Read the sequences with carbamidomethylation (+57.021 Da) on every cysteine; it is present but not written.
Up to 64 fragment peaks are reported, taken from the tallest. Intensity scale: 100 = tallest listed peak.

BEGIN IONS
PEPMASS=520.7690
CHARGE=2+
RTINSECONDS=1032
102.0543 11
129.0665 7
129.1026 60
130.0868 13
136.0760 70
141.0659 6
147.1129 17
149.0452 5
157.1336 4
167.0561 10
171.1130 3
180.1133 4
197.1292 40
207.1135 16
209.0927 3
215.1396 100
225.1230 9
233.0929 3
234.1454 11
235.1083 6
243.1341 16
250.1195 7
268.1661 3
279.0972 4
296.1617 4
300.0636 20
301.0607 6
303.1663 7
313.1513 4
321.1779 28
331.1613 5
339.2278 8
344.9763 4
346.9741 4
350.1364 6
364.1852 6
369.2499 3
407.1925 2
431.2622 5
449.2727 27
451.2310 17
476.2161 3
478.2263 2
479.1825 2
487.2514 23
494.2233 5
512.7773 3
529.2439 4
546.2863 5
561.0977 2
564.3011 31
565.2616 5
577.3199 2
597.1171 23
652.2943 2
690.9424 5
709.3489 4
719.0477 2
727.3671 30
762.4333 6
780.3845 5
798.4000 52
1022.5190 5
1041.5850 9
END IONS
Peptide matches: {"ELAYDKSSK": "99%"}
Modified residues: none
Formula: C45H73N11O17
Monoisotopic mass: 1039.5186 Da
Mass error: +4.7 ppm
Share of listed intensity explained: 69%
Protein: Electron transfer flavoprotein subunit beta (etfB, A0A0B7GYW9)
Precursor neutral mass: 1039.523 Da
Residues the ladder does not order: E1-L2
Peak labels: 102.0543 [a1+]; 129.1026 [y1-H2O+]; 130.0868 [y1-NH3+]; 136.0760 [imm. Y]; 147.1129 [y1+]; 207.1135 [internal AY-CO]; 215.1396 [a2+]; 225.1230 [b2-H2O+]; 234.1454 [y2+]; 235.1083 [internal AY]; 243.1341 [b2+]; 279.0972 [internal YD]; 296.1617 [b3-H2O+]; 303.1663 [y3-H2O+]; 313.1513 [internal DKS-H2O]; 321.1779 [y3+]; 331.1613 [internal DKS]; 350.1364 [internal AYD]; 364.1852 [y6++]; 407.1925 [internal YDK]; 431.2622 [y4-H2O+]; 449.2727 [y4+]; 494.2233 [internal YDKS]; 546.2863 [y5-H2O+]; 564.3011 [y5+]; 709.3489 [y6-H2O+]; 727.3671 [y6+]; 780.3845 [y7-H2O+]; 798.4000 [y7+]

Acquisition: Sample details: material: cell pellet. enzyme=trypsin. Which instrument? Q Exactive.